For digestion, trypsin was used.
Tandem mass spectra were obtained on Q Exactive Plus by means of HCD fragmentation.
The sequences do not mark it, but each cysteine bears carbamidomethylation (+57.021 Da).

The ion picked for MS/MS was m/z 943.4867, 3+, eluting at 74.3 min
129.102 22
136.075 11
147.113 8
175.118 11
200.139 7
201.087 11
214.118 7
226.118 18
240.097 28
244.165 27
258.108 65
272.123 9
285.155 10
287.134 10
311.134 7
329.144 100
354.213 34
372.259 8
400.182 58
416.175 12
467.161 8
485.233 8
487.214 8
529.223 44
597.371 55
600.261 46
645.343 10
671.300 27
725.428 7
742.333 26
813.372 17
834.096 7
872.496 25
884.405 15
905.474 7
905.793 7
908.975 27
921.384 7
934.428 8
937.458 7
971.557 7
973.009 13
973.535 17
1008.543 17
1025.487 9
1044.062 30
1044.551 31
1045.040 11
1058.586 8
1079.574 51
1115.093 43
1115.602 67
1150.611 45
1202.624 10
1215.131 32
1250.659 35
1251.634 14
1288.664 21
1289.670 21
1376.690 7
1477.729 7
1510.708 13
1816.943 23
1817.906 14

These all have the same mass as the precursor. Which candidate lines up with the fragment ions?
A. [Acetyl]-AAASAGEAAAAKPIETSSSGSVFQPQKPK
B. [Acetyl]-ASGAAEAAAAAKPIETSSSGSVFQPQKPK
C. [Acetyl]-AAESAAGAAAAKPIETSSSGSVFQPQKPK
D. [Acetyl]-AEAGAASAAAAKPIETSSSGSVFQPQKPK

[Acetyl]-ASGAAEAAAAAKPIETSSSGSVFQPQKPK, labeled B.

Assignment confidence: 99%
Fragment ions: 329.144: b4 | 1115.602: y22^2 isotope | 258.108: b3 | 400.182: b5 | 597.371: y5 | 1079.574: y21^2 | 600.261: b7 | 1150.611: y23^2 | 529.223: b6 | 1115.093: y22^2 | 1250.659: y25^2 | 354.213: int(PQK) | 1215.131: y24^2 | 1044.062: y20^2 | 240.097: b3-H2O | 908.975: y17^2 | 244.165: y2 | 671.300: b8 | 742.333: b9 | 872.496: y7 | 1816.943: y17 | 129.102: y1-H2O | 1289.670: y12 | 226.118: int(QP) | 1008.543: y19^2 | 813.372: b10 | 884.405: b11 | 973.009: y18^2 | 201.087: b2 | 645.343: y12^2 | 287.134: int(SGAA) | 285.155: int(AAAA) | 272.123: int(AAE) | 1058.586: y9 | 372.259: y3 | 147.113: y1 | 311.134: b4-H2O | 214.118: int(AAA) | 200.139: int(AK) | 725.428: y6 | 971.557: y8